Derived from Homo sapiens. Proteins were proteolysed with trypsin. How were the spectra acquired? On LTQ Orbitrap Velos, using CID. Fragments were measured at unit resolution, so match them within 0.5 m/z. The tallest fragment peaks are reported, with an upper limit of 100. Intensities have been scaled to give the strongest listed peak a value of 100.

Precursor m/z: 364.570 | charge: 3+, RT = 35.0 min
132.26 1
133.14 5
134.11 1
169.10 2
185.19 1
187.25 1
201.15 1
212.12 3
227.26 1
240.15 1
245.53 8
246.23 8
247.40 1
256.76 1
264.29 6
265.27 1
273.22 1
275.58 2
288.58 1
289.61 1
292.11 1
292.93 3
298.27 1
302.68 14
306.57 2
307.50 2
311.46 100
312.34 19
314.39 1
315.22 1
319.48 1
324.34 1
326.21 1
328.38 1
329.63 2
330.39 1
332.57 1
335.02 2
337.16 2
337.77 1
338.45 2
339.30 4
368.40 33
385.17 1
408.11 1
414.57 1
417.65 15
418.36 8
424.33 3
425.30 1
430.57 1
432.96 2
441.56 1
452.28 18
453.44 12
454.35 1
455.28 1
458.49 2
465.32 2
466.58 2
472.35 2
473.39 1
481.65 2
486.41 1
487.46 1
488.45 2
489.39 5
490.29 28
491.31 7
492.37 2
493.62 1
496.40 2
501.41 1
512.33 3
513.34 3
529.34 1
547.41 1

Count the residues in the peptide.
The peptide has 10 residues.

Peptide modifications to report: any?
Yes, this peptide carries a SILAC label on K6 and a SILAC label on K10.

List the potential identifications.
EGAVLK(+4.03)PELK(+4.03)
Certainty: 99%

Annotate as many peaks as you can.
y2-H2O or y6+++ = 246.23, y2 = 264.29, y8+++ or y5-H2O++ = 302.68, y5++ = 311.46, b4-H2O = 339.30, y6++ = 368.40, y7++ = 417.65, b5-H2O = 452.28, y4-H2O = 472.35, y4 = 490.29, y4 M+1 = 491.31

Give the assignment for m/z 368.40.
Ion: y6++. m/z: 368.40. Corresponds to the last 6 residues (LKPELK), charge 2+.

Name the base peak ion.
Ion y5++ is the peak at m/z 311.46: the last 5 residues (KPELK), charge 2+.

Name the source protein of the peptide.
Proteasome adapter and scaffold protein ECM29 (ECPAS, Q5VYK3), residues 316 to 325.

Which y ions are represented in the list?
y2, y4, y5, y6 and y7.